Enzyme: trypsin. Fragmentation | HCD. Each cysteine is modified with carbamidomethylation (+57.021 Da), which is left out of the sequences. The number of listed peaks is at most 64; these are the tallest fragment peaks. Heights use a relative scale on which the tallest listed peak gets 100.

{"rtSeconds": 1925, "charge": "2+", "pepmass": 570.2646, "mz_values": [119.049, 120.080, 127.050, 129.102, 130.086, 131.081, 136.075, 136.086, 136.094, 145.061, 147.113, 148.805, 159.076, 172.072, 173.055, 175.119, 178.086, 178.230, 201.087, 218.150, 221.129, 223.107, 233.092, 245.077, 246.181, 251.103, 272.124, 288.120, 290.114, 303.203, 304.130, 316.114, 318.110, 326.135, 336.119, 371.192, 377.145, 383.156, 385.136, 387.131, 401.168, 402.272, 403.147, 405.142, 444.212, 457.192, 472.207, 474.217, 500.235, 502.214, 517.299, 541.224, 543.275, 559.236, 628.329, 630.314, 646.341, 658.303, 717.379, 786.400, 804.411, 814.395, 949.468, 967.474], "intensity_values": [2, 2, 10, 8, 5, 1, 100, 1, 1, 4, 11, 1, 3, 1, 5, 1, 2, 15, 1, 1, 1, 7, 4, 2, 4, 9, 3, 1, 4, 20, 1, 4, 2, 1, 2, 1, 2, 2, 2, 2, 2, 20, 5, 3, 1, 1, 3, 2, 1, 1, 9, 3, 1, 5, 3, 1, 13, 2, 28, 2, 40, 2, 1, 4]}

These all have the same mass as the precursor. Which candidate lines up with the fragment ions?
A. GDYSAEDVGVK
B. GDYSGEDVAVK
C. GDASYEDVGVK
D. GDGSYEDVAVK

GDYSAEDVGVK, candidate A. For the b and y ions, the match counts are 11 for A, 7 for B, 8 for C and 4 for D.

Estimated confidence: 99%
Annotation:
y1-H2O	129.102
y1-NH3	130.086
int SA-CO	131.081
imm(Y)	136.075
a2	145.061
y1	147.113
int SA	159.076
b2	173.055
int AE	201.087
int YS-CO	223.107
int YS-H2O	233.092
int ED	245.077
y2	246.181
int YS	251.103
int DVG	272.124
int SAE	288.120
y3	303.203
int AED	316.114
b3-H2O	318.110
b3	336.119
int DVGV	371.192
int EDVG	401.168
y4	402.272
int SAED	403.147
b4-H2O	405.142
y5	517.299
y6-H2O	628.329
y6	646.341
y7	717.379
y8-H2O	786.400
y8	804.411
y9-H2O	949.468
y9	967.474